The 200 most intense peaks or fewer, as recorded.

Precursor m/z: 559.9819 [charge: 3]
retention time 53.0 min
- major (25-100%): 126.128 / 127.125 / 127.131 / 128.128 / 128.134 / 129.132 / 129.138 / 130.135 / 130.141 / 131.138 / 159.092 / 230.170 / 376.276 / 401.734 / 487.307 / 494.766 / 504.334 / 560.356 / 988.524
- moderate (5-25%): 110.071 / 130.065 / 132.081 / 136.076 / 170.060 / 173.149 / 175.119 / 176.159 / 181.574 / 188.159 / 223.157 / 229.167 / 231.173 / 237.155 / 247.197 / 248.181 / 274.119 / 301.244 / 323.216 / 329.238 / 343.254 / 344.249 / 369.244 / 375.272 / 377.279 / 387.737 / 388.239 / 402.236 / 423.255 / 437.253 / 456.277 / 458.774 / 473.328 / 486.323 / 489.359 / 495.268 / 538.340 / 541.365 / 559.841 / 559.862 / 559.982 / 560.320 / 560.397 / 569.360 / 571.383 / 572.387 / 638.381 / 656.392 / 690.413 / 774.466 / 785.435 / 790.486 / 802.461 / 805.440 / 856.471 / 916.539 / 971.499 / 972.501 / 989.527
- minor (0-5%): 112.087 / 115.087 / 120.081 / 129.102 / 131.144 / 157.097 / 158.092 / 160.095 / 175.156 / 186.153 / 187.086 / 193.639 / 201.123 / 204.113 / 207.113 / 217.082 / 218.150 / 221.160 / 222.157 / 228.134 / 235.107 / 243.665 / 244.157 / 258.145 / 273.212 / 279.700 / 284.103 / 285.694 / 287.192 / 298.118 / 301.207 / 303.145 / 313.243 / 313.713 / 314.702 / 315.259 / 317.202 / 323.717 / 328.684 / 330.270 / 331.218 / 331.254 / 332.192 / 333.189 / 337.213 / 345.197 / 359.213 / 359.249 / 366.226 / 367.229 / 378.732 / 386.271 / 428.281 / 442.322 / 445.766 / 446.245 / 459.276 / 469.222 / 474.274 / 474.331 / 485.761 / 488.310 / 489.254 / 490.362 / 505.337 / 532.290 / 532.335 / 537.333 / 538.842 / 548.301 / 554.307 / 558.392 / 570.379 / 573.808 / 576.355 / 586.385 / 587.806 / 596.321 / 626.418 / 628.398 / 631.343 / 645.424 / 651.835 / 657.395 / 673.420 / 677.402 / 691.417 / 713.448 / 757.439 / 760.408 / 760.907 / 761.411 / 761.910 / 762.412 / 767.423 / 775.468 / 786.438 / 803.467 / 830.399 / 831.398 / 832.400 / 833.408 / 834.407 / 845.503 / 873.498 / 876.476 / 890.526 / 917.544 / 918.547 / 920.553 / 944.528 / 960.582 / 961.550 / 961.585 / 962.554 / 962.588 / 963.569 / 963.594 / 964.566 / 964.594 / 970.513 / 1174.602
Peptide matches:
- (tmt)-RSLSEADWQK(tmt) [99%]
Matched intensity: 68%
Cleavages seen: 9 of 9
From protein: Methionine-R-sulfoxide reductase B2, mitochondrial (Msrb2, Q78J03)
Position in protein: 40-49
Taxon: Mus musculus
Neutral mass: 1676.924 Da
Matched peaks:
  112.087 imm R-NH3
  126.128 reporter ion
  127.125 reporter ion
  127.131 reporter ion
  128.128 reporter ion
  128.134 reporter ion
  129.132 reporter ion
  129.138 reporter ion
  130.135 reporter ion
  130.141 reporter ion
  131.138 reporter ion
  131.144 reporter ion
  159.092 imm W
  160.095 imm W 13C
  193.639 b1(2+)
  201.123 internal SL
  217.082 internal SE
  230.170 whole tag
  231.173 whole tag 13C
  237.155 b2(2+)
  244.157 y2-NH3(2+)
  337.213 b4(2+)
  359.249 y1-NH3
  376.276 y1
  377.279 y1 13C
  386.271 b1
  401.734 b5(2+)
  402.236 b5(2+) 13C
  437.253 b6(2+)
  456.277 b2-NH3
  485.761 b7-H2O(2+)
  486.323 y2-H2O
  487.307 y2-NH3
  488.310 y2-NH3 13C
  494.766 b7(2+)
  495.268 b7(2+) 13C
  504.334 y2
  505.337 y2 13C
  554.307 parent-NH3(3+)
  559.982 parent(3+)
  560.320 parent(3+) 13C
  569.360 b3-NH3
  586.385 b3
  587.806 b8(2+)
  645.424 a4
  651.835 b9(2+)
  656.392 b4-NH3
  657.395 b4-NH3 13C
  673.420 b4
  690.413 y3
  691.417 y3 13C
  774.466 a5
  775.468 a5 13C
  785.435 b5-NH3
  786.438 b5-NH3 13C
  802.461 b5
  803.467 b5 13C
  805.440 y4
  845.503 a6
  856.471 b6-NH3
  873.498 b6
  876.476 y5
  970.513 b7-H2O
  971.499 b7-NH3
  972.501 b7-NH3 13C
  988.524 b7
  989.527 b7 13C
  1174.602 b8

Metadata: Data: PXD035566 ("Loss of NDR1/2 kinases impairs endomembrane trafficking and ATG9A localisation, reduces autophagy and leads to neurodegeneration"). The origin of the sample is Mus musculus. Sample conditions: strain: C57BL/6J background; material: hippocampus; time: postnatal day 20; extract: total proteome (phospho-enrichment flow-through), high-pH reversed-phase fraction; tmt mix: 5 control and 5 Ndr1/2 double knockout hippocampi; fraction: high-pH fraction 4. The peptides result from digestion with trypsin. Data were collected with HCD fragmentation on Orbitrap Eclipse.